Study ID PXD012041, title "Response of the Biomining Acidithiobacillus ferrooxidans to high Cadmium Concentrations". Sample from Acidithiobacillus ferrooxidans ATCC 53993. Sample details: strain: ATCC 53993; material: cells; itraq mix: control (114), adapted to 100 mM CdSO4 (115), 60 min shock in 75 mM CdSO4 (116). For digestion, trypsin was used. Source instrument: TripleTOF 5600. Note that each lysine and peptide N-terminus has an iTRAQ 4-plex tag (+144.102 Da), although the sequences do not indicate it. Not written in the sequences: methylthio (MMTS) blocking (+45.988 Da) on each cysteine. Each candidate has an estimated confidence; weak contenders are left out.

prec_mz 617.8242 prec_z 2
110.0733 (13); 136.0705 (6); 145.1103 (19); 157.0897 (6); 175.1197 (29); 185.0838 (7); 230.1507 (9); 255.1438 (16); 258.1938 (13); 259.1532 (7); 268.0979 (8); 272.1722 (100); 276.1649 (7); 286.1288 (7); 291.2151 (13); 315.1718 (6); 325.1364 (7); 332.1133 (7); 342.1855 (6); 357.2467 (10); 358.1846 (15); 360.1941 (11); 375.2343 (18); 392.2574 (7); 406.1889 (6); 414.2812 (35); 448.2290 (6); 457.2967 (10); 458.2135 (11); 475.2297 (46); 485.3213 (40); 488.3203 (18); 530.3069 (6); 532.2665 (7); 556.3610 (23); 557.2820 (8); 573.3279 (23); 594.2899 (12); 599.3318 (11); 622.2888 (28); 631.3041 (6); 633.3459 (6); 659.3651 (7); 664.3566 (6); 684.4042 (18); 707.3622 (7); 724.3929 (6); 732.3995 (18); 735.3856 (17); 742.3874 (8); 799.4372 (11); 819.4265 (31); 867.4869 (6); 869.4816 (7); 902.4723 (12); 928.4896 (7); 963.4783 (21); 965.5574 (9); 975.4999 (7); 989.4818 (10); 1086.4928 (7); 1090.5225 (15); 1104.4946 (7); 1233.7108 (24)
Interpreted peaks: {"y1": 175.1197, "y2": 272.1722, "b2": 360.1941, "b3": 475.2297, "b4": 622.2888, "b5": 735.3856, "b7": 963.4783, "y2-NH3": 255.1438, "b2-H2O": 342.1855, "cleaved tag": 145.1103}
Candidate: QSDFLLDPR (confidence 0.99)
Precursor mass error: -11.1 ppm; Species: Acidithiobacillus ferrooxidans; Precursor neutral mass: 1233.634 Da; Order taken from the database: Q1-S2, L6-D7